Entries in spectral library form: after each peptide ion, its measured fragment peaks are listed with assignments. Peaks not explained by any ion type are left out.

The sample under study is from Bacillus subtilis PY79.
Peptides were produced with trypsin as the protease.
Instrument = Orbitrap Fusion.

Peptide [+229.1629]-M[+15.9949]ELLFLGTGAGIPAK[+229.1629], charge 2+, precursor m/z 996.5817
<peaks>
544.37|1.00 "y3+"
230.17|0.67 "cleaved tag"
668.42|0.46 "b4-CH4SO+"
555.34|0.37 "b3-CH4SO+"
376.28|0.37 "y1+"
442.25|0.30 "b2-CH4SO+"
815.49|0.29 "b5-CH4SO+"
928.58|0.12 "b6-CH4SO+"
527.34|0.10 "y3-NH3+"
1000.59|0.10 "y9+"
964.59|0.10 "parent-CH4SO++"
732.42|0.09 "b4+"
985.59|0.09 "b7-CH4SO+"
1271.72|0.08 "b11-CH4SO+"
619.33|0.08 "b3+"
506.25|0.08 "b2+"
879.49|0.07 "b5+"
842.54|0.07 "y7+"
640.43|0.07 "y4-NH3+"
447.31|0.06 "y2+"
714.47|0.06 "y5+"
1113.69|0.06 "y10+"
120.08|0.05 "imm(F)"
1214.70|0.05 "b10-CH4SO+"
657.45|0.03 "y4+"
</peaks>
How sure: 99%

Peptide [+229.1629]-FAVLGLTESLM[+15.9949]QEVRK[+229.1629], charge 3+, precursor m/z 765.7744
<peaks>
230.17|1.00 "cleaved tag"
1571.92|0.50 "y12-CH4SO+"
376.28|0.48 "y1+"
448.28|0.41 "b2+"
547.35|0.40 "b3+"
717.46|0.40 "b5+"
1684.99|0.39 "y13-CH4SO+"
120.08|0.32 "imm(F)"
377.24|0.30 "b1+"
1855.10|0.28 "y15-CH4SO+"
660.43|0.24 "b4+"
1784.06|0.18 "y14-CH4SO+"
830.54|0.15 "b6+"
1401.81|0.10 "y10-CH4SO+"
349.25|0.09 "a1+"
744.45|0.09 "parent-CH4SO+++"
971.59|0.08 "y6-CH4SO+"
743.47|0.07 "y4-NH3+"
614.42|0.07 "y3-NH3+"
1171.71|0.07 "y8-CH4SO+"
931.58|0.07 "b7+"
1147.66|0.06 "b9+"
316.23|0.06 "y3++"
515.35|0.05 "y2-NH3+"
519.35|0.05 "a3+"
</peaks>
How sure: 98%

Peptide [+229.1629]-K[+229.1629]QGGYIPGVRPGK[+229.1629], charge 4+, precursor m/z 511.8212
<peaks>
2044.27|1.00 "parent+"
230.17|0.39 "cleaved tag"
992.60|0.38 "b5+"
1105.68|0.29 "b6+"
964.60|0.27 "a5+"
530.35|0.27 "y3+"
939.60|0.22 "y7+"
376.28|0.16 "y1+"
1329.80|0.11 "y11+"
829.53|0.10 "b4+"
922.57|0.09 "y7-NH3+"
669.43|0.07 "y4-NH3+"
559.43|0.06 "a1+"
433.30|0.06 "y2+"
729.43|0.05 "y12++"
687.49|0.04 "a2+"
136.08|0.04 "imm(Y)"
</peaks>
How sure: 99%

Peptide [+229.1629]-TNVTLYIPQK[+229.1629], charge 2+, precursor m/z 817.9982
<peaks>
601.39|1.00 "y3+"
921.53|0.58 "b6+"
758.46|0.55 "b5+"
230.17|0.50 "cleaved tag"
645.38|0.39 "b4+"
376.28|0.30 "y1+"
445.26|0.23 "b2+"
1034.61|0.21 "b7+"
544.33|0.19 "b3+"
516.34|0.19 "a3+"
893.53|0.18 "a6+"
740.45|0.11 "b5-H2O+"
331.22|0.11 "b1+"
714.47|0.11 "y4+"
730.47|0.08 "a5+"
627.37|0.07 "b4-H2O+"
877.53|0.06 "y5+"
504.34|0.06 "y2+"
136.08|0.06 "imm(Y)"
303.22|0.06 "a1+"
1006.62|0.05 "a7+"
1091.67|0.05 "y7+"
417.27|0.04 "a2+"
617.39|0.04 "a4+"
990.61|0.04 "y6+"
226.12|0.03 "PQ internal"
809.49|0.03 "parent-NH3++"
378.20|0.02 "TLY internal"
215.14|0.02 "TL internal"
904.50|0.02 "b6-NH3+"
583.38|0.02 "y3-H2O+"
903.52|0.02 "b6-H2O+"
249.16|0.02 "LY-CO internal"
277.16|0.02 "LY internal"
</peaks>
How sure: 99%